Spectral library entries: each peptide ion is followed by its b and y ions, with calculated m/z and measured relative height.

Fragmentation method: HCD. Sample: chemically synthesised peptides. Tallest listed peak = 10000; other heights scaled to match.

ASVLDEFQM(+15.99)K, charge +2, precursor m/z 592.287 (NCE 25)
147.1128 (1226)(y1) 159.0764 (1674)(b2)
258.1448 (3989)(b3) 294.1482 (1500)(y2)
371.2289 (1815)(b4) 422.2068 (967)(y3)
463.7180 (2156)(y7++) 486.2558 (774)(b5)
513.2523 (2920)(y8++) 556.7682 (739)(y9++)
569.2752 (2299)(y4) 615.2985 (370)(b6)
698.3178 (2515)(y5) 762.3668 (314)(b7)
813.3447 (10000)(y6) 926.4288 (8359)(y7)
1025.4972 (1346)(y8) 1037.4608 (164)(b9)
1112.5293 (185)(y9)

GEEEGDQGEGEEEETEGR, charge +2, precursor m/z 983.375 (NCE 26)
187.0713 (1328)(b2) 232.1404 (3557)(y2)
316.1139 (1166)(b3) 361.1830 (1180)(y3)
445.1565 (1737)(b4) 462.2307 (4158)(y4)
591.2733 (3604)(y5) 617.2050 (3335)(b6)
720.3159 (3242)(y6) 745.2635 (2759)(b7)
825.8217 (4824)(y15++) 849.3585 (3501)(y7)
890.3430 (3555)(y16++) 931.3276 (3674)(b9)
978.4011 (2026)(y8) 1035.4225 (10000)(y9)
1117.3916 (1290)(b11) 1164.4651 (1886)(y10)
1221.4866 (9937)(y11) 1349.5452 (3330)(y12)
1504.5194 (1277)(b14) 1521.5935 (1212)(y14)

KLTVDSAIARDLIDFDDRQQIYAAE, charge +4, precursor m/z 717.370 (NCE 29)
148.0604 (10000)(y1) 219.0975 (6250)(y2)
242.1863 (1050)(b2) 290.1347 (1052)(y3)
453.1980 (890)(y4) 642.3695 (988)(b12++)
698.9116 (634)(b13++) 715.3985 (331)(b7)
718.0272 (7417)(y18+++) 725.0464 (557)(b19+++)
756.4250 (1654)(b14++) 767.7326 (6206)(b20+++)
805.4273 (8076)(b21+++) 859.7817 (5312)(b22+++)
883.4608 (6460)(b23+++) 887.4727 (1036)(b16++)
907.1398 (2386)(b24+++) 1087.0660 (700)(b19++)
1151.0953 (686)(b20++) 1207.6373 (655)(b21++)

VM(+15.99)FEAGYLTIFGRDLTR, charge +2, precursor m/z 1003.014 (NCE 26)
175.1190 (3640)(y1) 247.1111 (1859)(b2)
389.2507 (10000)(y3) 504.2776 (950)(y4)
523.2221 (896)(b4) 706.3882 (695)(y12++)
741.9068 (9346)(y13++) 806.4281 (1143)(y14++)
814.3440 (1382)(b7) 864.4686 (645)(y7)
879.9623 (1742)(y15++) 953.4800 (809)(y16++)
1078.6003 (645)(y9) 1191.6844 (674)(y10)
1411.7692 (820)(y12) 1616.7777 (3435)(b14)
1830.9094 (1021)(b16)

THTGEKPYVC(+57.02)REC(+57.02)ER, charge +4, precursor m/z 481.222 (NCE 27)
175.1190 (207)(y1) 239.1139 (3408)(b2)
327.6639 (58)(b6++) 340.1616 (450)(b3)
397.1830 (159)(b4) 423.5219 (4197)(y9+++)
455.1869 (268)(y6++) 457.7220 (69)(b8++)
464.1922 (83)(y3) 466.2202 (909)(y10+++)
504.7211 (1265)(y7++) 507.2562 (66)(b9++)
509.2344 (108)(y11+++) 526.2256 (869)(b5)
528.2415 (1268)(y12+++) 540.2415 (199)(b13+++)
561.9241 (10000)(y13+++) 586.2528 (2019)(y8++)
593.2348 (98)(y4) 607.6104 (760)(y14+++)
634.7792 (6846)(y9++) 654.3206 (487)(b6)
665.3221 (107)(b11++) 698.8267 (328)(y10++)
763.3480 (146)(y11++) 791.8587 (130)(y12++)

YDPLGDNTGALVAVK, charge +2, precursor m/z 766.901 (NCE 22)
147.1128 (128)(y1) 246.1812 (100)(y2)
279.0975 (205)(b2) 317.2183 (293)(y3)
376.1503 (221)(b3) 416.2867 (89)(y4)
489.2344 (238)(b4) 529.3708 (58)(y5)
546.2559 (154)(b5) 579.3299 (36)(y12++)
600.4079 (33)(y6) 627.8563 (10000)(y13++)
657.4294 (163)(y7) 661.2828 (89)(b6)
685.3698 (449)(y14++) 775.3257 (45)(b7)
872.5200 (223)(y9) 876.3734 (72)(b8)
933.3948 (14)(b9) 987.5469 (231)(y10)
1004.4319 (47)(b10) 1044.5684 (1037)(y11)
1117.5160 (49)(b11) 1157.6525 (178)(y12)
1216.5845 (120)(b12) 1254.7052 (277)(y13)
1287.6216 (43)(b13) 1369.7322 (17)(y14)
1386.6899 (61)(b14)

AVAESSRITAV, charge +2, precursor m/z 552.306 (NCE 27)
118.0863 (1072)(y1) 171.1128 (4150)(b2)
189.1234 (1495)(y2) 242.1499 (1429)(b3)
371.1925 (306)(b4) 458.2484 (681)(b9++)
467.2536 (490)(y9++) 559.3562 (323)(y5)
646.3882 (1331)(y6) 701.3577 (634)(b7)
733.4203 (4062)(y7) 814.4418 (315)(b8)
862.4629 (2910)(y8) 915.4894 (1500)(b9)
933.5000 (10000)(y9) 986.5266 (811)(b10)

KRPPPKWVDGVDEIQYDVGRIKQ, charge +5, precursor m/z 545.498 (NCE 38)
147.0764 (9559)(y1) 275.1714 (2702)(y2)
285.2033 (8254)(b2) 301.1927 (714)(y5++)
350.7269 (3450)(y6++) 352.7319 (551)(b6++)
388.2554 (516)(y3) 408.2403 (1898)(y7++)
445.7716 (2032)(b7++) 489.7720 (4760)(y8++)
495.3058 (2628)(b8++) 552.8193 (1350)(b9++)
553.8013 (3344)(y9++) 576.3616 (1081)(b5)
581.3300 (5165)(b10++) 601.3780 (10000)(y5)
610.3433 (1083)(y10++) 630.8642 (2165)(b11++)
688.3777 (4802)(b12++) 700.4464 (7752)(y6)
704.4566 (1735)(b6) 732.3781 (1380)(y12++)
752.8990 (4922)(b13++) 815.4734 (9303)(y7)
890.5359 (897)(b7) 978.5367 (5318)(y8)
989.6043 (711)(b8) 1106.5953 (1020)(y9)

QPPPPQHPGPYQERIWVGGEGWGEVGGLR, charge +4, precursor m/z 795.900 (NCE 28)
175.1190 (1958)(y1) 226.1186 (1155)(b2)
402.2459 (4155)(y4) 420.2242 (1746)(b4)
437.2325 (785)(y8++) 501.3144 (3311)(y5)
630.3569 (1602)(y6) 687.3784 (9619)(y7)
800.4012 (3477)(y22+++) 873.4577 (1024)(y8)
921.1246 (1653)(y25+++) 930.4792 (2485)(y9)
953.4756 (8677)(y26+++) 985.8265 (10000)(y27+++)
1033.5214 (1111)(b10) 1123.0610 (901)(y20++)
1151.5718 (1523)(y21++) 1173.5647 (848)(y12)
1200.0981 (3982)(y22++) 1268.6277 (1650)(y23++)
1332.6570 (888)(y24++)

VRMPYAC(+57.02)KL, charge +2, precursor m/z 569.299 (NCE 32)
132.1019 (353)(y1) 256.1768 (1147)(b2)
260.1969 (3000)(y2) 324.1703 (138)(b5++)
359.6889 (642)(b6++) 387.2173 (1440)(b3)
420.2275 (1173)(y3) 484.2701 (188)(b4)
491.2646 (425)(y4) 519.7648 (141)(y8++)
647.3334 (3821)(b5) 718.3705 (10000)(b6)
751.3807 (511)(y6) 878.4011 (8818)(b7)
882.4212 (419)(y7) 1006.4961 (831)(b8)

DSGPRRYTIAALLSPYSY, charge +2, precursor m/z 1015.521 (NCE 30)
182.0812 (61)(y1) 269.1132 (144)(y2)
432.1765 (87)(y3) 513.2416 (47)(b5)
529.2293 (1127)(y4) 559.2911 (65)(b10++)
594.8096 (171)(b11++) 616.2613 (550)(y5)
651.3517 (318)(b12++) 669.3427 (58)(b6)
707.8937 (558)(b13++) 751.4097 (944)(b14++)
842.4294 (115)(y7) 881.4678 (466)(b16++)
885.9805 (94)(y15++) 914.4912 (280)(y16++)
924.9838 (512)(b17++) 958.0073 (10000)(y17++)

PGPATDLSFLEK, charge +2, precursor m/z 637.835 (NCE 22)
147.1128 (638)(y1) 155.0815 (927)(b2)
252.1343 (199)(b3) 276.1554 (460)(y2)
323.1714 (990)(b4) 389.2395 (197)(y3)
424.2191 (381)(b5) 536.3079 (110)(y4)
539.2460 (858)(b6) 560.7979 (10000)(y10++)
589.3086 (2358)(y11++) 623.3399 (642)(y5)
652.3301 (327)(b7) 736.4240 (1137)(y6)
739.3621 (245)(b8) 851.4509 (1166)(y7)
886.4305 (335)(b9) 952.4986 (1917)(y8)
999.5146 (511)(b10) 1023.5357 (671)(y9)
1120.5885 (1444)(y10) 1128.5571 (714)(b11)
1177.6100 (1669)(y11)

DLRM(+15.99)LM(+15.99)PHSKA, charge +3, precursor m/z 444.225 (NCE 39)
193.1133 (1307)(b3++) 218.1499 (3379)(y2)
221.6241 (1261)(y4++) 229.1183 (1676)(b2)
266.6310 (4167)(b4++) 270.1505 (4282)(y5++)
305.1819 (8516)(y3) 323.1731 (1091)(b5++)
385.2194 (9956)(b3) 442.2408 (9712)(y4)
445.2172 (2198)(b7++) 532.2548 (10000)(b4)
539.2936 (9038)(y5) 645.3389 (7622)(b5)
792.3743 (972)(b6)

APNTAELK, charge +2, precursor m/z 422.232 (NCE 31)
147.1128 (2983)(y1) 169.0972 (1237)(b2)
260.1969 (3403)(y2) 384.1878 (726)(b4)
386.7136 (10000)(y7++) 389.2395 (1248)(y3)
460.2766 (1600)(y4) 561.3243 (3823)(y5)
584.2675 (154)(b6) 675.3672 (6763)(y6)
772.4199 (1155)(y7)